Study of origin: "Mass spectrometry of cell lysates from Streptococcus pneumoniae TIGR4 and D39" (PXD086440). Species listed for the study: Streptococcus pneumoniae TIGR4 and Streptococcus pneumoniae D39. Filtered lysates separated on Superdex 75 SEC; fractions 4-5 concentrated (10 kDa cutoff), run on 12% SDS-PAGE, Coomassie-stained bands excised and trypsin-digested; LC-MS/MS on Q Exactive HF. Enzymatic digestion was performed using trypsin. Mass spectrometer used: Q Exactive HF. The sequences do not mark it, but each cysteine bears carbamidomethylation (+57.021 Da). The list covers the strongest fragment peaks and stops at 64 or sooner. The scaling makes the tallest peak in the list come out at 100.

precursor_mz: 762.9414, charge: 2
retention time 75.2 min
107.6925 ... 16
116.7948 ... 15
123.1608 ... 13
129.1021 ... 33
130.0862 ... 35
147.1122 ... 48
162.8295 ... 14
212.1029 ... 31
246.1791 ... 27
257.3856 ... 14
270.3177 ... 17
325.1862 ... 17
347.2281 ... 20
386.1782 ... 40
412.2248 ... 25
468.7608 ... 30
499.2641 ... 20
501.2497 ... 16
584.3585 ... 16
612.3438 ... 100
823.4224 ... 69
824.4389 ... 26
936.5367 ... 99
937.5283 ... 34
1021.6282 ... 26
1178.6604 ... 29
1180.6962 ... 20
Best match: RNDLLPNLIETVK
P(correct): 0.99
Modifications: none
Chemical formula: C67H117N19O21
Theoretical neutral mass: 1523.8671 Da
Precursor mass error: +0.7 ppm
Intensity explained: 65%
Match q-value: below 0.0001
Source protein: LemA protein (lemA, A0A0H2ZNX9)
Precursor neutral mass: 1523.868 Da
Stretches of unproven order: R1-D3, P6-N7, I9-E10
Interpreted peaks: 129.1021 y1-H2O | 130.0862 y1-NH3 | 147.1122 y1 | 212.1029 int. PN | 246.1791 y2 | 325.1862 int. LPN | 347.2281 y3 | 386.1782 b3 | 412.2248 b7^2+ | 468.7608 b8^2+ | 499.2641 b4 | 612.3438 b5 | 936.5367 b8 | 1178.6604 b10